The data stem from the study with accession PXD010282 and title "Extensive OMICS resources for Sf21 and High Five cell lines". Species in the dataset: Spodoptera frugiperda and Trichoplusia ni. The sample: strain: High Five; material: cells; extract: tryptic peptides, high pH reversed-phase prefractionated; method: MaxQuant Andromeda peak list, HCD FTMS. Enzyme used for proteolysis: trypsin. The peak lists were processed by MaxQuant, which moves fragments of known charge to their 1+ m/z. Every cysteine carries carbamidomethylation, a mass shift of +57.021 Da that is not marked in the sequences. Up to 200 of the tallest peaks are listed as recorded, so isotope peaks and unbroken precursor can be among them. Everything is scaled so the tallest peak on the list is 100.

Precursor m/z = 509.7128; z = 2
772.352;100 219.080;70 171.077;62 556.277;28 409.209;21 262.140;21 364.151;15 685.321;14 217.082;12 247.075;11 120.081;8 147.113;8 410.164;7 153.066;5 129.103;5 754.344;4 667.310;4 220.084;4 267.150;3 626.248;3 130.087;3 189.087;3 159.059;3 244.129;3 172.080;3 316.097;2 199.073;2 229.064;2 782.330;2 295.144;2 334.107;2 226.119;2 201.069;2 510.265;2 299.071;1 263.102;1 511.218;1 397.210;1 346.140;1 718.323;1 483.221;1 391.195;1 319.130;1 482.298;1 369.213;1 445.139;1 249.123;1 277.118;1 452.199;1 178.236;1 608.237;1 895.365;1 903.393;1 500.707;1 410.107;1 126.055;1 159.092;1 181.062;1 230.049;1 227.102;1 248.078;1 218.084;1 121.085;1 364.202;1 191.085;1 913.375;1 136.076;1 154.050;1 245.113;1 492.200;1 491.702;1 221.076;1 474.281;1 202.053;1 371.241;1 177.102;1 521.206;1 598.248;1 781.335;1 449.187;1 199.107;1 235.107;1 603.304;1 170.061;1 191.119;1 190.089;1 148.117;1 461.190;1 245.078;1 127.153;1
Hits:
- DMSEFFDK: high
PTMs: none | Chemical formula: C45H63N9O16S | Share of listed intensity explained: 76% | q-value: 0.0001 | Neutral mass: 1017.411 Da
What each peak is:
immonium F 120.081
immonium F M+1 121.085
y1-H2O 129.103
y1-NH3 130.087
y1 147.113
y1 M+1 148.117
internal SE-CO 189.087
internal SE-CO M+1 190.089
internal SE-H2O 199.073
internal SE 217.082
internal SE M+1 218.084
a2 219.080
a2 M+1 220.084
b2-H2O 229.064
internal FD-CO 235.107
y2-H2O 244.129
y2-NH3 245.113
b2 247.075
b2 M+1 248.078
internal EF-CO 249.123
y2 262.140
internal FD 263.102
internal FF-CO 267.150
internal EF 277.118
internal FF 295.144
b3-H2O 316.097
b3 334.107
internal SEF-H2O 346.140
internal SEF 364.151
y3-H2O 391.195
y3 409.209
b4-H2O 445.139
y7++ 452.199
precursor-H2O++ 500.707
internal SEFF 511.218
y4 556.277
y5-H2O 667.310
y5 685.321
y6-H2O 754.344
y6 772.352
y7 903.393